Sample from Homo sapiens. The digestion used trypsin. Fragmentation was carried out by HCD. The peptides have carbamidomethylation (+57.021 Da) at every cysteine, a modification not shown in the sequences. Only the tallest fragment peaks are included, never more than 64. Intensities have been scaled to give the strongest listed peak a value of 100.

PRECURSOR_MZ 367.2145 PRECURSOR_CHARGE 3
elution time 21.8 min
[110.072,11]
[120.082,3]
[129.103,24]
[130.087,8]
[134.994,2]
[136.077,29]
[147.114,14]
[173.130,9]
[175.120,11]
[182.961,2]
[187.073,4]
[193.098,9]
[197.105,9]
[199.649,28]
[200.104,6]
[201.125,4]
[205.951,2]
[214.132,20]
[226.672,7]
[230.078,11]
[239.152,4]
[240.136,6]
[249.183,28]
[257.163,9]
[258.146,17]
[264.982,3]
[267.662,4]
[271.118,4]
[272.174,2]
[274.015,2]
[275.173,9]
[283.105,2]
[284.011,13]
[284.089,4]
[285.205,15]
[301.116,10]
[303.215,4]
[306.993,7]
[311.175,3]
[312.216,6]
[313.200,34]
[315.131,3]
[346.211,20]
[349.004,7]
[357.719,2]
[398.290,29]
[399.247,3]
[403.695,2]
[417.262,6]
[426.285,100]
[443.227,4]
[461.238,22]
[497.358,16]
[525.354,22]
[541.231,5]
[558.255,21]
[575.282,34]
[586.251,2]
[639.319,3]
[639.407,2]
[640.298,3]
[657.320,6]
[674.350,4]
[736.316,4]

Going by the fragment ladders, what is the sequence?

Precursor at m/z 367.2145 and 3+, hence neutral mass 1098.622 Da.

y series | from C-terminus | start H2O + H+ (19.018):
y1 147.114: +128.096 = K
y2 275.173: +128.059 = Q
y3 346.211: +71.038 = A
y4 461.238: +115.027 = D
y5 575.282: +114.044 = N
y6 674.350: +99.068 = V
Remainder from the last y ion to MH+: 425.28 = a gap, left open

b-ion series, N-terminus onward, starting at 1.007 (a proton):
b2 214.132: +213.125 = possibly G + R, or N + V (order not shown)
b3 313.200: +99.068 = V
b4 426.285: +113.085 = L/I
b5 525.354: +99.069 = V

Combined: [213.125 Da]VLVNDAQK. These steps give only the mass of each gap. L = Leu or Ile.

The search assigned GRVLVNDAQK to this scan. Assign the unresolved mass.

GR weighs 213.123, for the gap of 213.125.
Calculated mass 1098.615 Da; observed 1098.622 Da.

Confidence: secure
Interpreted peaks: 129.103 y_1-18, 130.087 y_1-17, 147.114 y_1, 187.073 int(DA), 197.105 b_2-17, 200.104 int(AQ), 214.132 b_2, 230.078 int(ND), 257.163 y_2-18, 258.146 y_2-17, 275.173 y_2, 285.205 a_3, 301.116 int(NDA), 313.200 b_3, 315.131 int(DAQ), 346.211 y_3, 398.290 a_4, 426.285 b_4, 443.227 y_4-18, 461.238 y_4, 497.358 a_5, 525.354 b_5, 558.255 y_5-17, 575.282 y_5, 657.320 y_6-17, 674.350 y_6